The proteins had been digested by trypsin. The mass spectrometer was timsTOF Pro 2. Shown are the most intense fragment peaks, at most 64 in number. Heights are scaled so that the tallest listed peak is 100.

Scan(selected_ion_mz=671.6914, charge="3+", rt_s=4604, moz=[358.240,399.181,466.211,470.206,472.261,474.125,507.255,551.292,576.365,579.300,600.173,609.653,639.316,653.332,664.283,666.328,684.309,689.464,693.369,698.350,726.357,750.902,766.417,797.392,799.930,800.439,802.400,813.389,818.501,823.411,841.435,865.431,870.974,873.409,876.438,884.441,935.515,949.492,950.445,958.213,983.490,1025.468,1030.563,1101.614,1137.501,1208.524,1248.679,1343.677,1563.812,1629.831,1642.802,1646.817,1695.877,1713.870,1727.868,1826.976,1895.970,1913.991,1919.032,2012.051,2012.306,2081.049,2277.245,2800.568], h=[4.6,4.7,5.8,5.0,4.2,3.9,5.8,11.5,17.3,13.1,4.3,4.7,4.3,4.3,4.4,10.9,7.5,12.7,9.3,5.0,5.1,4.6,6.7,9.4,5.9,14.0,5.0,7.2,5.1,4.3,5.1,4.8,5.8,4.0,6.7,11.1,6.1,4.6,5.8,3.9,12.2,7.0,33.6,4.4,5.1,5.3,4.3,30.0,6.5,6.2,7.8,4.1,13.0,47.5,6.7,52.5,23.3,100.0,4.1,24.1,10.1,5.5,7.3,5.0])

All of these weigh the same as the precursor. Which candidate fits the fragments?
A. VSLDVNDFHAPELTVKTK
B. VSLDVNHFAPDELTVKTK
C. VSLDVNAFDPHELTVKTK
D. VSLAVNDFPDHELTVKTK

Best fit: B
Matched ions (b and y): 8 for A, 12 for B, 8 for C and 6 for D.

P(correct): 0.99
Labelled peaks: 576.37 y5+; 689.46 y6+ +L; 818.50 y7+ +E; 1030.56 y9+ +PD; 1101.61 y10+ +A; 1248.68 y11+ +F; 693.37 y12++ +H; 799.93 y14++ +VN; 1713.87 y15+ +D; 1826.98 y16+ +L; 1913.99 y17+ +S; 983.49 b9+; 358.24 y3-H2O+; 1695.88 y15-H2O+; 1895.97 y17-H2O+